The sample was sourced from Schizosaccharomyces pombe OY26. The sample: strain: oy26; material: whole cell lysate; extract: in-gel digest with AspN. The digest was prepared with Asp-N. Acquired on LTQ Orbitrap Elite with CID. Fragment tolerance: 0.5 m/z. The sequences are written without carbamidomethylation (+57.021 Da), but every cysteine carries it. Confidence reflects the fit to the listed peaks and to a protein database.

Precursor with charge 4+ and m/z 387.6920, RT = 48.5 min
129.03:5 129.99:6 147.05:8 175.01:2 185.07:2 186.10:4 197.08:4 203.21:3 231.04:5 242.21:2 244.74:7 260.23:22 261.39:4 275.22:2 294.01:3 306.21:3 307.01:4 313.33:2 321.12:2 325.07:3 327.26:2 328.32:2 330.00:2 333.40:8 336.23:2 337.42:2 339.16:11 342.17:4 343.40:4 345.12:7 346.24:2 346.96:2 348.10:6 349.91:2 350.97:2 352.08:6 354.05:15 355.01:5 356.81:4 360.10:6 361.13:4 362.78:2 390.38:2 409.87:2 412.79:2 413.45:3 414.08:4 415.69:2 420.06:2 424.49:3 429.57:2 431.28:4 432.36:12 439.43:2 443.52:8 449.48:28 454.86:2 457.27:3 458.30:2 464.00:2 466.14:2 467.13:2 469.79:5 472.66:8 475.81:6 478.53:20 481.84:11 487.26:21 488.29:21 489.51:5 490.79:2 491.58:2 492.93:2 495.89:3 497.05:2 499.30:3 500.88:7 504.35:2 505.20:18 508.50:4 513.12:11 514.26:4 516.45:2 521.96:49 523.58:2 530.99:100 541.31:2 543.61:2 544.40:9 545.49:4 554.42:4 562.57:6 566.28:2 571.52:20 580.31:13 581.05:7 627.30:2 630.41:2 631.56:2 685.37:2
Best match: DSTHGRFDGSVEIK
ID confidence: 0.99
Alternative assignments: n/a
Modifications: none
Formula: C65H102N20O24
Share of listed intensity explained: 43%
Backbone bonds with an ion: 5 of 13
Protein match: Glyceraldehyde-3-phosphate dehydrogenase 1 (tdh1, P78958)
Taxon: Schizosaccharomyces pombe
Observed mass: 1546.739 Da
Order not shown by the fragments: D1-G9
What each peak is:
y1	147.05
y2	260.23
b9++	487.26
b10++	530.99
b11++	580.31
b10-H2O++	521.96
b11-H2O++	571.52
y12+++ or b8-H2O++	449.48
y13+++ or b9-H2O++	478.53